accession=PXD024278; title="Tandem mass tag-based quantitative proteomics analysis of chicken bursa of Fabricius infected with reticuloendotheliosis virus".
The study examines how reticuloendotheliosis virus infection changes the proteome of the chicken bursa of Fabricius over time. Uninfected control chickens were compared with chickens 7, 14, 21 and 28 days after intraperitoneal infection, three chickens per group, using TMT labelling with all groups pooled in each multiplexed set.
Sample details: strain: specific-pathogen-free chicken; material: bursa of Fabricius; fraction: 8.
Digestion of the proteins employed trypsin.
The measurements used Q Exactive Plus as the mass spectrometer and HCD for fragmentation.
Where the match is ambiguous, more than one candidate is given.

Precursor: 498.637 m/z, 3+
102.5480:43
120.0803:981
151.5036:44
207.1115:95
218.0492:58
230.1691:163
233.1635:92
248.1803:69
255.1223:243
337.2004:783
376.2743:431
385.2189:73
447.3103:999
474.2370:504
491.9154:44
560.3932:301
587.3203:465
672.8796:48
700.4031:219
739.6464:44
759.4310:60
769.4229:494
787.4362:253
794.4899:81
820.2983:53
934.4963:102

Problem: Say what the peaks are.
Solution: 376.2743 y1 | 447.3103 y2 | 560.3932 y3 | 794.4899 y5 | 474.2370 b2 | 587.3203 b3 | 700.4031 b4 | 787.4362 b5 | 934.4963 b6 | 769.4229 b5-H2O | 120.0803 Imm-F | 230.1691 intact tag

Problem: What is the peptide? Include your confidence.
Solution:
1) [TMT6plex]-EDILSFLAK[TMT6plex], 0.99

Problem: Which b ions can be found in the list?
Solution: b2, b3, b4, b5 and b6.

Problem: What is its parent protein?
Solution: Dihydrolipoamide acetyltransferase component of pyruvate dehydrogenase complex (DBT, A0A8V1A234), residues 264 to 272.

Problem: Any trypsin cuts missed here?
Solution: No missed sites.